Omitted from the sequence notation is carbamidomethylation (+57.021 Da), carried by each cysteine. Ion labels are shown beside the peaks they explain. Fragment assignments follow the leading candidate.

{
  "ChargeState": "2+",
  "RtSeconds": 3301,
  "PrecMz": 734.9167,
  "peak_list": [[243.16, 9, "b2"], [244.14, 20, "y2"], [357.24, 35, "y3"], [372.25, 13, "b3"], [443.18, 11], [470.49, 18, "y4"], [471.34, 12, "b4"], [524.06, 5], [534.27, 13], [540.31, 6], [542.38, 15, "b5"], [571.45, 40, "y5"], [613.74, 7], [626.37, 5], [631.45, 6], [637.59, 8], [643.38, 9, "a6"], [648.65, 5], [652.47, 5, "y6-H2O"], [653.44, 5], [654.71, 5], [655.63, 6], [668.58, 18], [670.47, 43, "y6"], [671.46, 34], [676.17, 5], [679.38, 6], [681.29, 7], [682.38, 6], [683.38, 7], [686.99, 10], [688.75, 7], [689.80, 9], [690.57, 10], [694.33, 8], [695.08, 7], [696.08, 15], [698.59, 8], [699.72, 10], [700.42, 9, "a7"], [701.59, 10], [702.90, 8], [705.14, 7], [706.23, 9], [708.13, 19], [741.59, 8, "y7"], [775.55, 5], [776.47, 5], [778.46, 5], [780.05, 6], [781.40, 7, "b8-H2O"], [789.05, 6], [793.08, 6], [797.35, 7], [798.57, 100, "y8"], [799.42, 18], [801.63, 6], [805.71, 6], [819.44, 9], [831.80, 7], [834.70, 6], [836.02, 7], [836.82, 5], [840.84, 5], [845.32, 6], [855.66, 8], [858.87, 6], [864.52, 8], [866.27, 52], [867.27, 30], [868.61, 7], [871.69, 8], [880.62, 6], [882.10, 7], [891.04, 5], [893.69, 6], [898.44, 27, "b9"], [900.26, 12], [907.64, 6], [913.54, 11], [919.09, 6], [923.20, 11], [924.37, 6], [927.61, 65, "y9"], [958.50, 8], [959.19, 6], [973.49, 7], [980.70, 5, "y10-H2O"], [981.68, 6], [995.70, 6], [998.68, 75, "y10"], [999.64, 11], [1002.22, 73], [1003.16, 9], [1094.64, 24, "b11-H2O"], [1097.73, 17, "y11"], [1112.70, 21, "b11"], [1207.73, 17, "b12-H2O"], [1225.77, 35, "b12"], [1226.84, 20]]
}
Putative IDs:
  LEEVAEGAVTILPK, probability 99%
Bonds covered: 11 of 13; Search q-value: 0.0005; Neutral mass: 1467.819 Da; Residues the ladder does not order: L1-E2, P13-K14

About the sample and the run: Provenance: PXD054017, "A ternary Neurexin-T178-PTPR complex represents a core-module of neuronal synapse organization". Organisms in this study: Mus musculus and Rattus norvegicus. The proteins underwent trypsin digestion. Fragment tolerance: 0.5 m/z.